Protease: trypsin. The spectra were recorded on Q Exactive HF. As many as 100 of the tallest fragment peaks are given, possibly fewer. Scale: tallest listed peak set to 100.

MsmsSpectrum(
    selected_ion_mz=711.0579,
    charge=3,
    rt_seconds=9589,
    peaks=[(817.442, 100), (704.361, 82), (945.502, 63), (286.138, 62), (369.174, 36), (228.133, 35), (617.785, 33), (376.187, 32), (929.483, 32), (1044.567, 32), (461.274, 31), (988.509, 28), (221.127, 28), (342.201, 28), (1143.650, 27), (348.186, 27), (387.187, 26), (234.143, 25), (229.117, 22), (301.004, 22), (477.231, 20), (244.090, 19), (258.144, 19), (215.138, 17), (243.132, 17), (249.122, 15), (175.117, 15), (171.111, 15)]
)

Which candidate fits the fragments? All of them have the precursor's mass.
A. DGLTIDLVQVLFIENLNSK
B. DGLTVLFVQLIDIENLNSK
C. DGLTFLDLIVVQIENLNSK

Result: C, DGLTFLDLIVVQIENLNSK. The counts of b and y ions that match are 7 for A, 7 for B and 10 for C.

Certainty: firm, 99%
Annotation: [(171.111, "int(GL)"), (215.138, "int(LT)"), (221.127, "int(TF-CO)"), (228.133, "int(VQ)"), (229.117, "int(LD)"), (234.143, "y2+"), (243.132, "int(IE)"), (244.090, "int(EN)"), (249.122, "int(TF)"), (258.144, "a3+"), (286.138, "b3+"), (342.201, "int(LDL)"), (348.186, "y3+"), (369.174, "b4-H2O+"), (376.187, "int(FLD)"), (387.187, "b4+"), (461.274, "y4+"), (477.231, "int(TFLD)"), (704.361, "y6+"), (817.442, "y7+"), (945.502, "y8+"), (1044.567, "y9+"), (1143.650, "y10+")]